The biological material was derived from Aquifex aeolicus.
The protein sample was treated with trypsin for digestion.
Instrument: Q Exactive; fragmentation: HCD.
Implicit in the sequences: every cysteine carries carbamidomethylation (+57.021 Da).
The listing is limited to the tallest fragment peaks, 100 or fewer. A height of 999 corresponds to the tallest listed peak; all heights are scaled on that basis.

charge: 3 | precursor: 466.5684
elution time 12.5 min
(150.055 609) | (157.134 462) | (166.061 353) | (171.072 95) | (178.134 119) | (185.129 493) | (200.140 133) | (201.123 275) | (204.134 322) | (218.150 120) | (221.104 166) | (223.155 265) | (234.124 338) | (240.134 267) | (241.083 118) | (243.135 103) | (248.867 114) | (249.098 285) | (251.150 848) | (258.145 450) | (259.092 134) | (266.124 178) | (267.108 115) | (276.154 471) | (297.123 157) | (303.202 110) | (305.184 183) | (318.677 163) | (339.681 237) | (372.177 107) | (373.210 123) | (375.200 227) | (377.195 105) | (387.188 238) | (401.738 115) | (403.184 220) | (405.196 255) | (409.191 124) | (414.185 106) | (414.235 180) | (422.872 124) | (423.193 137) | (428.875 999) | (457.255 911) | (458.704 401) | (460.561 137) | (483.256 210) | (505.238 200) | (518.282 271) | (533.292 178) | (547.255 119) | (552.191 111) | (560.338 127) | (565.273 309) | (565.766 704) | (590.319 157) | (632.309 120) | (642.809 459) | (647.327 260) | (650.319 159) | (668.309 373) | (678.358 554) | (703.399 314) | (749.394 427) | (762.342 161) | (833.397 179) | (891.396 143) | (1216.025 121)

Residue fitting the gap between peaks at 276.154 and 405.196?
gap=129.042; residue=glutamate (E); residue mass=129.043

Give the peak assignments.
y2 +EK: 276.15
y3 +E: 405.20
y4 +I: 518.28
y5 +E: 647.33
y6 +D: 762.34
y7 +E: 891.40
y10^2 +HQK: 642.81
y10^3: 428.88
b2 +LH: 251.15
b5^2 +QKE: 318.68
y2-H2O: 258.15
y3-H2O: 387.19
y9-H2O^2: 565.27
y9-NH3^2: 565.77
a2: 223.16
parent-H2O^3: 460.56
internal EIE: 372.18

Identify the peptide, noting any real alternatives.
LHQKEDEIEEK (99%)